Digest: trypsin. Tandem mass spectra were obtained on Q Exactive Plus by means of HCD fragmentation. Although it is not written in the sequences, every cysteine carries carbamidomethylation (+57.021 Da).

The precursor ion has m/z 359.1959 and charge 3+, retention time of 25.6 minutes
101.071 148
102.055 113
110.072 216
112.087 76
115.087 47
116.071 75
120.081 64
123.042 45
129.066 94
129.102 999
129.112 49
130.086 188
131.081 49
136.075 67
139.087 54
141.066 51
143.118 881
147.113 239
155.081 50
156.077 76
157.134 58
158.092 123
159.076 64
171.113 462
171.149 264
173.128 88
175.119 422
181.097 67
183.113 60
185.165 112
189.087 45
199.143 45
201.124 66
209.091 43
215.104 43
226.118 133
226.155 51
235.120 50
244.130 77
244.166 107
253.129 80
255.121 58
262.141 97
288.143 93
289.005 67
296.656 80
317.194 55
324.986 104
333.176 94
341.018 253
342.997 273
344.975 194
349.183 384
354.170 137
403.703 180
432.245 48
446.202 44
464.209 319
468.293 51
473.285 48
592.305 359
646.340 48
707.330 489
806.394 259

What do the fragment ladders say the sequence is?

The precursor's neutral mass is 1074.566 Da, given m/z 359.1959 and charge 3+.

y series, read from the C-terminus, beginning at water plus a proton (19.018):
y1 175.119: +156.101 = R
y3 349.183: +174.064 = a gap consistent with S + S
y4 464.209: +115.026 = D
y5 592.305: +128.096 = K
y6 707.330: +115.025 = D
y7 806.394: +99.064 = V
End of the y ladder to MH+: 269.18 = maybe L/I + R; order not shown

These singly charged ions give only part of the sequence: <269.18>VDKD<174.064>R.

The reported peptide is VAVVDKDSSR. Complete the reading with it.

269.18 Da is VAV, whose residues add up to 269.174.
174.064 Da is SS, whose residues add up to 174.064.
Total: 1074.567 Da calculated, 1074.566 Da from the precursor.

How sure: very strong
Fragment matches:
| m/z | ion |
|---|---|
| 112.087 | imm R-NH3 |
| 129.112 | imm R |
| 143.118 | a2 |
| 158.092 | y1-NH3 |
| 171.113 | b2 |
| 171.149 | int(VV-CO) |
| 175.119 | y1 |
| 199.143 | int(VV) |
| 215.104 | int(VD) |
| 244.130 | int(DK) |
| 288.143 | y5-NH3^2 |
| 296.656 | y5^2 |
| 349.183 | y3 |
| 354.170 | y6^2 |
| 403.703 | y7^2 |
| 446.202 | y4-H2O |
| 464.209 | y4 |
| 592.305 | y5 |
| 707.330 | y6 |
| 806.394 | y7 |